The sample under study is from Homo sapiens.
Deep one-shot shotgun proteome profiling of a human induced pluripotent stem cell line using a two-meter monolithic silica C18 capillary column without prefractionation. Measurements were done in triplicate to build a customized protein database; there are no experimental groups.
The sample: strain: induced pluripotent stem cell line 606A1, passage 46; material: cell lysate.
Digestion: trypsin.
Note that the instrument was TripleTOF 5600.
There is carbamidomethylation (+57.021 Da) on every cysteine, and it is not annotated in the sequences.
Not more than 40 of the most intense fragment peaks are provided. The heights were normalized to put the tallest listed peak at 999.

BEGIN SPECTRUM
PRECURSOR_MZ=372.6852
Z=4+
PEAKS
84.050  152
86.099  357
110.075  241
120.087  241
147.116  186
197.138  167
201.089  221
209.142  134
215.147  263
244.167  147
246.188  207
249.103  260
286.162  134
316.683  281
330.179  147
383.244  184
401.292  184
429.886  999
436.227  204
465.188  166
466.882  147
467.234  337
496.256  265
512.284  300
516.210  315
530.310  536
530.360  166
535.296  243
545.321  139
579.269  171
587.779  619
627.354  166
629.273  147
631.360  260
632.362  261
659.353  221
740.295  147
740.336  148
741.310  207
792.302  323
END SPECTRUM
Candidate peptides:
* AELDREDFEHVK	90%
Monoisotopic mass: 1486.7052 Da | Explained intensity: 35% | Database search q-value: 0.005 | Protein: Cadherin-1 (CDH1, P12830) | Residues: 546-557 | Organism: Homo sapiens | Order not shown by the fragments: A1-E2, D4-D7, H10-K12
Peaks accounted for: [(86.10, "L/I immonium"), (201.09, "b2"), (330.18, "y5++"), (383.24, "y3"), (429.89, "y10+++"), (512.28, "y4"), (516.21, "internal DRED"), (579.27, "y9-NH3++"), (587.78, "y9++"), (659.35, "y5")]